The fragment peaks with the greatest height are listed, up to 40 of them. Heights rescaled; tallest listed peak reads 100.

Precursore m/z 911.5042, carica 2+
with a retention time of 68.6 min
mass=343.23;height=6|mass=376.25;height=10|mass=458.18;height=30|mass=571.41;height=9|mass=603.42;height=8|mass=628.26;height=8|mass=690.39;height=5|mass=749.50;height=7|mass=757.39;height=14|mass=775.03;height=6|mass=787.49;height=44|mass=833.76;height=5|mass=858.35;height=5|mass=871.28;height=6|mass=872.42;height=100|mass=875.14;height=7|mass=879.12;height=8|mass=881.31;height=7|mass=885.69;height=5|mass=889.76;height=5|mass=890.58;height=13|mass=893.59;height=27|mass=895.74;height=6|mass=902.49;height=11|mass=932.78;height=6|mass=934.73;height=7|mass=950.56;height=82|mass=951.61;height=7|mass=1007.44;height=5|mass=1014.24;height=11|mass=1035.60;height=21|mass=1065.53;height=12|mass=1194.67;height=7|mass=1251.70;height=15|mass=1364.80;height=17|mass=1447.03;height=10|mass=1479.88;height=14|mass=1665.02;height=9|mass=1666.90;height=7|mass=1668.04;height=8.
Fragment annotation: b1 (343.23), y1 (376.25), b2 (458.18), b3 (571.41), y3 (603.42), b4 (628.26), y4 (690.39), b5 (757.39), y5 (787.49), b6 (872.42), precursor-H2O(2+) (902.49), y6 (950.56), y6 isotope (951.61), a7 (1007.44), b7 (1035.60), y7 (1065.53), y8 (1194.67), y9 (1251.70), y10 (1364.80), y11 (1479.88)
Leading candidate: [TMT6plex]-LDLGEDYPSGK[Acetyl]K[TMT6plex]
ID confidence: 99%
Modified residues: a TMT 6/10/11-plex tag on the N-terminus, acetylation on K11 and a TMT 6/10/11-plex tag on K12
Calculated monoisotopic mass: 1820.9926 Da
Intensity explained: 72%
Protein: ATP-dependent RNA helicase DHX15 (DHX15, O43143)
Protein positions: 7-18
Taxon: Homo sapiens
Precursor neutral mass: 1820.994 Da

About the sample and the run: The sample was taken from Homo sapiens. Experimental condition: material: cells; health: high grade serous ovarian cancer; extract: acetyl-lysine peptide enrichment (acetylome); multiplexed conditions: cell line pairs (platinum-sensitive and resistant), carboplatin 8 h, 24 h or vehicle, plus bridge channel. Digestion: trypsin. Precursors were fragmented using CID; instrument: Orbitrap Fusion. Expect fragment mass errors of up to 0.5 m/z.